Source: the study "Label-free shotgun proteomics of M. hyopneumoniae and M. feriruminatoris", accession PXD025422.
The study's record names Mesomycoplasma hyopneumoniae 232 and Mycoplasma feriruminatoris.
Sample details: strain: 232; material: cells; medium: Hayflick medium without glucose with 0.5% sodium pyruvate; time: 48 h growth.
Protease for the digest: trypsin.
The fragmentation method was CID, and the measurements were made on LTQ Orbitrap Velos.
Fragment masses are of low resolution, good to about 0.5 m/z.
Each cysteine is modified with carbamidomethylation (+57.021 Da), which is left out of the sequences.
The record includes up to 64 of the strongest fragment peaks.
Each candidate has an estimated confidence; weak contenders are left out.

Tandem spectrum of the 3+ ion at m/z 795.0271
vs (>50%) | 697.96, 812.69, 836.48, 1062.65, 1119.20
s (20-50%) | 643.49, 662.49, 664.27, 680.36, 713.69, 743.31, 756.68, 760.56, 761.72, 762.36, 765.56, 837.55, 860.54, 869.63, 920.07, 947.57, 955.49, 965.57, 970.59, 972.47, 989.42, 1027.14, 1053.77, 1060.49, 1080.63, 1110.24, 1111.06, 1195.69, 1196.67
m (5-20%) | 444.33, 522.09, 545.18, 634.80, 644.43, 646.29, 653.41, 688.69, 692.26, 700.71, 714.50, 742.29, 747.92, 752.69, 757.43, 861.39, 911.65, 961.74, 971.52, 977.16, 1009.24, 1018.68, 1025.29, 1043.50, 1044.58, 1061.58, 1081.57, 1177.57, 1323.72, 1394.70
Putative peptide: NTTNNTNTQAQDDEGDGYLALK
Estimated confidence: 0.99
Not ruled out: none found
PTMs: none | Intensity explained: 70% | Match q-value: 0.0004 | Organism: Mesomycoplasma hyopneumoniae | Observed mass: 2382.059 Da
Marked peaks:
ion	m/z
y(8)	836.48
y(13) 2+	697.96
b(21) 2+	1119.20
b(20) 2+	1062.65
y(15) 2+	812.69
y(11)	1195.69
y(16) 2+	869.63
y(8) isotope	837.55
y(6)	664.27
b(14)-H2O 2+	765.56
y(9)	965.57
y(12) 2+	662.49
y(10)	1080.63
b(9)-NH3	972.47
b(19) 2+	1027.14
b(16) 2+ or y(16)-H2O 2+	860.54
y(17) 2+	920.07
b(7)-NH3	743.31
b(9)	989.42
y(9)-H2O	947.57
b(7)	760.56
b(18) 2+	970.59
b(10)	1060.49
b(12)-H2O 2+	643.49
b(21)-H2O 2+	1110.24
y(11) isotope	1196.67
b(7)-H2O	742.29
y(12)	1323.72
b(6)	646.29
y(4)	444.33
y(10) isotope	1081.57
y(13)	1394.70
b(10) isotope	1061.58
b(5)	545.18
y(18) 2+	977.16
b(10)-NH3	1043.50